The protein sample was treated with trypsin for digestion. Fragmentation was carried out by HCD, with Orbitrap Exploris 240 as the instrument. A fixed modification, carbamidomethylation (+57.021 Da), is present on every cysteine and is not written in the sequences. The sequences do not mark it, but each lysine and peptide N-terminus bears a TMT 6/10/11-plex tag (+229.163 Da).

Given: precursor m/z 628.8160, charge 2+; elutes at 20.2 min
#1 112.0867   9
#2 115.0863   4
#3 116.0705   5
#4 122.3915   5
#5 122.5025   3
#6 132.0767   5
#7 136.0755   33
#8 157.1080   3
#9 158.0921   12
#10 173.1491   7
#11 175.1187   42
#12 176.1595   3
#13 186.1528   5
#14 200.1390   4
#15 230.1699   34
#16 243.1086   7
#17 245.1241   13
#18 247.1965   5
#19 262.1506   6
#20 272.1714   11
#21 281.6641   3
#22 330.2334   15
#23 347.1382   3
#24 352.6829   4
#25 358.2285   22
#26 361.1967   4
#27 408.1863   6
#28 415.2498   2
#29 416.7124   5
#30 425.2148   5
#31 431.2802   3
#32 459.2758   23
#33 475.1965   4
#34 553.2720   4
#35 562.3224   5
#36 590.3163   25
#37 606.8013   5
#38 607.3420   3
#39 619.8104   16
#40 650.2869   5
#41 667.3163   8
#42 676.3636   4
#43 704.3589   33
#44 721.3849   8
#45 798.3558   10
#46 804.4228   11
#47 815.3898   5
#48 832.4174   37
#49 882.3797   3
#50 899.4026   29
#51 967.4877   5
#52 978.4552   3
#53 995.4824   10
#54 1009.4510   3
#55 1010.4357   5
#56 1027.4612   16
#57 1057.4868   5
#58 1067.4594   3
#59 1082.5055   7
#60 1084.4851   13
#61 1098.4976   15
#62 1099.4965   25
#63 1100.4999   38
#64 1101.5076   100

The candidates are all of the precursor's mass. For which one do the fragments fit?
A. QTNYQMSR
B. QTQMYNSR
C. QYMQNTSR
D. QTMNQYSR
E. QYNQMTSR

Option: D; peptide: QTMNQYSR. How many b and y ions does each candidate match? 8 for A, 8 for B, 6 for C, 14 for D and 6 for E.

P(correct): 0.99
Labelled peaks: 175.12 = y1 +R; 262.15 = y2 +S; 425.21 = y3 +Y; 553.27 = y4 +Q; 667.32 = y5 +N; 798.36 = y6 +M; 899.40 = y7 +T; 358.23 = b1 +Q; 459.28 = b2 +T; 590.32 = b3 +M; 704.36 = b4 +N; 832.42 = b5 +Q; 995.48 = b6 +Y; 1082.51 = b7 +S; 157.11 = y1-H2O; 158.09 = y1-NH3; 245.12 = y2-NH3; 408.19 = y3-NH3; 650.29 = y5-NH3; 882.38 = y7-NH3; 815.39 = b5-NH3; 978.46 = b6-NH3; 330.23 = a1; 431.28 = a2; 562.32 = a3; 676.36 = a4; 804.42 = a5; 967.49 = a6; 619.81 = precursor-H2O++; 243.11 = internal NQ; 347.14 = internal TMN; 475.20 = internal TMNQ; 112.09 = imm. R-NH3; 136.08 = imm. Y; 230.17 = whole tag